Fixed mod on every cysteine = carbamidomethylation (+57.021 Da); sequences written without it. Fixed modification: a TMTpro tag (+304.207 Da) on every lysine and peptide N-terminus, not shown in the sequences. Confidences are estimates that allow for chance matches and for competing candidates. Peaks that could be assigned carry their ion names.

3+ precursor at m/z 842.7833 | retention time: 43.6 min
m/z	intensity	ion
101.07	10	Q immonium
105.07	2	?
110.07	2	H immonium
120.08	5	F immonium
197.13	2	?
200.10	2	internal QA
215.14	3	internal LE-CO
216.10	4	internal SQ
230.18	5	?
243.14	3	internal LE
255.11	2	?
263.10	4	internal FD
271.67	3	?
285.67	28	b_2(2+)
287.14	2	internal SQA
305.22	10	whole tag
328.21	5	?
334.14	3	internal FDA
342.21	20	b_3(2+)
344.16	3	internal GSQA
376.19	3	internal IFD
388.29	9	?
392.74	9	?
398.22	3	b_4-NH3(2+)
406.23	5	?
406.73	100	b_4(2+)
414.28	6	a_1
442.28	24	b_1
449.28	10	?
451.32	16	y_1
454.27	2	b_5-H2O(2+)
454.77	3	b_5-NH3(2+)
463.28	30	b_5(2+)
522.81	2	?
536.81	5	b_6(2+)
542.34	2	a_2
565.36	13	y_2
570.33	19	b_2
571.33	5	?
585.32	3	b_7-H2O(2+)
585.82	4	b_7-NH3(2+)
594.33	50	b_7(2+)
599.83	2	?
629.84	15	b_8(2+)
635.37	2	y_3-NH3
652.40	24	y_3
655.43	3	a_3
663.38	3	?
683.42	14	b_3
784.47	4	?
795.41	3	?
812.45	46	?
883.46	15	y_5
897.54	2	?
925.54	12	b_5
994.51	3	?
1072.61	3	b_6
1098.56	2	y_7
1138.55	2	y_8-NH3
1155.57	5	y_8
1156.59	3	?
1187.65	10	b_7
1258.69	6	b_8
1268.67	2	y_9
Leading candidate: HQLEIFDALGSQACSNK (confidence 99%)
PTMs: only the fixed ones | Backbone bonds with an ion: 14 of 16 | Protein match: Microtubule-actin cross-linking factor 1, isoforms 1/2/3/4 (Macf1, Q9QXZ0) | Location: 4995-5011 | Residues the ladder does not order: S11-Q12, A13-C14

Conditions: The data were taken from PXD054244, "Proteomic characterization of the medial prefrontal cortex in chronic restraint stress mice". Source species: Mus musculus. The sample: material: medial prefrontal cortex. The digesting enzyme was trypsin. Mass spectrometer: Orbitrap Fusion Lumos.